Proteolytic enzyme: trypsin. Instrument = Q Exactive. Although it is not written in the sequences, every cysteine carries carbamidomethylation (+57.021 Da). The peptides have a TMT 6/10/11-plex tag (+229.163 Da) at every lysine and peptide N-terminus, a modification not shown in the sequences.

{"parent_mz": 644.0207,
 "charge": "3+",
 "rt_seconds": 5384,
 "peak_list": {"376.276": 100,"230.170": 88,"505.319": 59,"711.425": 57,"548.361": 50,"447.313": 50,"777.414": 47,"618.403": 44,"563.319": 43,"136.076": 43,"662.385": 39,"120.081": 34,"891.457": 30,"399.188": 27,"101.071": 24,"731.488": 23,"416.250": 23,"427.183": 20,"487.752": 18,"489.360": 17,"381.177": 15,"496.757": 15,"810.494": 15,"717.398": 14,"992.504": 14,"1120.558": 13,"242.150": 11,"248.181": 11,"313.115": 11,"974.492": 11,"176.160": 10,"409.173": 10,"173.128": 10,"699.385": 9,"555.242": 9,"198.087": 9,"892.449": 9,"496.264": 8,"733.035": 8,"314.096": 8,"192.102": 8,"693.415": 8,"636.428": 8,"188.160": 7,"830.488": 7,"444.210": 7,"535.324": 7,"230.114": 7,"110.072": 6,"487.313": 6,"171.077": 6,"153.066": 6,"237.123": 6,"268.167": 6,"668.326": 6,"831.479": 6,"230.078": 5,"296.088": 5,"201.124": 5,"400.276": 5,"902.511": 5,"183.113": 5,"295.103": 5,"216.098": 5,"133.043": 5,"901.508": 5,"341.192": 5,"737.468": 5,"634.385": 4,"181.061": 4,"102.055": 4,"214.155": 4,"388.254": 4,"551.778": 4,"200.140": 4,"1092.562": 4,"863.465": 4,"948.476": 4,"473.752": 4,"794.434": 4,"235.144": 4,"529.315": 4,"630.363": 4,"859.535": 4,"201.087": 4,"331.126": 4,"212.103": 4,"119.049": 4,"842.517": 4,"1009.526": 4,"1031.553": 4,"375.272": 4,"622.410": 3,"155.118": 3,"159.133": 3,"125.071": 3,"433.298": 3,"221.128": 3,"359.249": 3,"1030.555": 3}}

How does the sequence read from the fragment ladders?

A neutral mass of 1929.040 Da follows from the precursor at m/z 644.0207 with charge 3+.

y ions: C-terminus first, starting mass water plus a proton (19.018):
y1 376.276: +357.258 = K(+229.16)
y2 447.313: +71.037 = A
y3 548.361: +101.048 = T
y4 711.425: +163.064 = Y
y5 810.494: +99.069 = V
The whole peptide (MH+) lies 1119.55 above the last y ion, matching a stretch of undetermined residues

With a proton (1.007) as the starting point, the b ladder from the N-terminus reads:
b1 416.250: +415.243 = W with the terminal +229.16
b2 563.319: +147.069 = F
b3 662.385: +99.066 = V
b4 777.414: +115.029 = D
b5 891.457: +114.043 = N
b6 992.504: +101.047 = T
b7 1120.558: +128.054 = Q

The matched peptide reads WFVDNTQVYTAK and has a calculated mass of 1929.040 Da.

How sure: confident
Annotation: 376.276 is y1; 447.313 is y2; 548.361 is y3; 711.425 is y4; 810.494 is y5; 416.250 is b1; 563.319 is b2; 662.385 is b3; 777.414 is b4; 891.457 is b5; 992.504 is b6; 1120.558 is b7; 359.249 is y1-NH3; 693.415 is y4-H2O; 974.492 is b6-H2O; 388.254 is a1; 535.324 is a2; 863.465 is a5; 1092.562 is a7; 198.087 is internal NT-H2O; 212.103 is internal TQ-H2O; 216.098 is internal NT; 230.078 is internal DN; 230.114 is internal TQ; 313.115 is internal DNT-H2O; 331.126 is internal DNT; 101.071 is immonium Q; 120.081 is immonium F; 136.076 is immonium Y; 230.170 is cleaved tag